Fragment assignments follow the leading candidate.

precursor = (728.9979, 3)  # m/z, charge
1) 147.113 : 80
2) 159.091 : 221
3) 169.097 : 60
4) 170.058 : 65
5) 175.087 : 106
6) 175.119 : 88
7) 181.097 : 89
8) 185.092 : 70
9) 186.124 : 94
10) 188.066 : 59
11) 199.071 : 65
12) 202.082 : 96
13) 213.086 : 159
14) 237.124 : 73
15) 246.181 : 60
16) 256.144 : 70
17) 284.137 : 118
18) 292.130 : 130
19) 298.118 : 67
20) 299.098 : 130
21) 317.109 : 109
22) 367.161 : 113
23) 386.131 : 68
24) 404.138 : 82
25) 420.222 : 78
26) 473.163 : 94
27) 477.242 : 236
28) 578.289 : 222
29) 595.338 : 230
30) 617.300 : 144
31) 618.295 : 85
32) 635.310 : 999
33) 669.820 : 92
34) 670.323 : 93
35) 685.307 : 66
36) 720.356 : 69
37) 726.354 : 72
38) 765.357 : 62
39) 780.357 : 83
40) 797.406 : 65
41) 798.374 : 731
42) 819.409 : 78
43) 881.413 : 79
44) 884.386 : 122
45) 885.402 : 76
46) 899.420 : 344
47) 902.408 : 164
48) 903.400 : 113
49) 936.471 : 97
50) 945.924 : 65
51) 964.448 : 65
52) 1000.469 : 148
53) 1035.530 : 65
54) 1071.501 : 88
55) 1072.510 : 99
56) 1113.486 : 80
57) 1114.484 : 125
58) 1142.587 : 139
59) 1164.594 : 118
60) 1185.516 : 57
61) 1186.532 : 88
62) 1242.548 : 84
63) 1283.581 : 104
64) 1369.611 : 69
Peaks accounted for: y1 = 175.12; y4 = 420.22; y5 = 477.24; y6 = 578.29; y7 = 635.31; y8 = 798.37; y9 = 899.42; y10 = 1000.47; y11 = 1071.50; y12 = 1186.53; y13 = 1283.58; b2 = 188.07; b3 = 317.11; b4 = 404.14; b8 = 902.41; b10 = 1114.48; b11 = 1185.52; y7-H2O = 617.30; y8-H2O = 780.36; y9-H2O = 881.41; b2-H2O = 170.06; b3-H2O = 299.10; b4-H2O = 386.13; b5-H2O = 473.16; b8-H2O = 884.39; b13-H2O = 1369.61; b13-H2O^2 = 685.31; int(PD-CO) = 185.09; int(PD) = 213.09; int(PW-CO) = 256.14; int(PW) = 284.14; immonium W = 159.09; y11 isotope = 1072.51
Possible sequences:
#1 [+43.0058]-GSESSKPWPDATTYGTGSASR: probable
Modifications: carbamylation on the N-terminus; Calculated monoisotopic mass: 2183.9720 Da; Bonds covered: 14 of 20; Observed mass: 2183.972 Da

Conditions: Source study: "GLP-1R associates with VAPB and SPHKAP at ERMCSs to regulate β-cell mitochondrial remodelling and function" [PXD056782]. The sample originates from Rattus norvegicus. The sample: material: beta cell line (insulinoma cells); extract: anti-FLAG co-immunoprecipitate, on-bead tryptic digest. Digestion enzyme: trypsin. Mass spectrometer Q Exactive, fragmentation HCD.